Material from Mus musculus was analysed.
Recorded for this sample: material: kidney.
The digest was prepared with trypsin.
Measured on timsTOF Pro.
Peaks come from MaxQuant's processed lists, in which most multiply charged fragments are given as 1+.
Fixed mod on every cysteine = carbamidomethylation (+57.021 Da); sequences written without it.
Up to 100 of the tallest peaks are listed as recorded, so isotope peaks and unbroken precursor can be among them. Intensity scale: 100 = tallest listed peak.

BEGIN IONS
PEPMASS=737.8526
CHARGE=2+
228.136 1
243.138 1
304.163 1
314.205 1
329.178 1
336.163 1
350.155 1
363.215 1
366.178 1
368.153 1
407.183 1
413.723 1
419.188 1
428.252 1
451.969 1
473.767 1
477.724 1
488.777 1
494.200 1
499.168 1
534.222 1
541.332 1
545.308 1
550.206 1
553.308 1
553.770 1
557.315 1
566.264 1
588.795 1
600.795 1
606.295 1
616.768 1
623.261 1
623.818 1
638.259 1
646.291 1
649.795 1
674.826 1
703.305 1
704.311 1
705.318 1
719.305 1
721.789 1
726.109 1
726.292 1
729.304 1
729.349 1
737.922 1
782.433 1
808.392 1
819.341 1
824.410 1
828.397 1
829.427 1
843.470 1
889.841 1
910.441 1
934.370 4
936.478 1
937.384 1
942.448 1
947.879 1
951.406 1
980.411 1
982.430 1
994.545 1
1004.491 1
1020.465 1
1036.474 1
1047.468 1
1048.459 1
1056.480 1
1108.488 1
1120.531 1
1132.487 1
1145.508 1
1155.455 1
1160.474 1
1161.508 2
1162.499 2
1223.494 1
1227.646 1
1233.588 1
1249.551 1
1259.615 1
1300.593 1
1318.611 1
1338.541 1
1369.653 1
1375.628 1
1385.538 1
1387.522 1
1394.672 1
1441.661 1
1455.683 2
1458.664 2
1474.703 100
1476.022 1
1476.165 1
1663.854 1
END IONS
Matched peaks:
y2: 304.163
b2: 314.205
y3: 419.188
b3: 428.252
y4: 534.222
b4: 541.332
y6: 704.311
prec-NH3(2+): 729.349
y7: 819.341
b7: 828.397
y8: 934.370
y9: 1047.468
y10: 1161.508
b11: 1300.593
y11: 1375.628
prec: 1474.703
Sequence: VK[hydroxyisobutyryl]NLDDGIDDER
Confidence: low
Observed mass: 1473.691 Da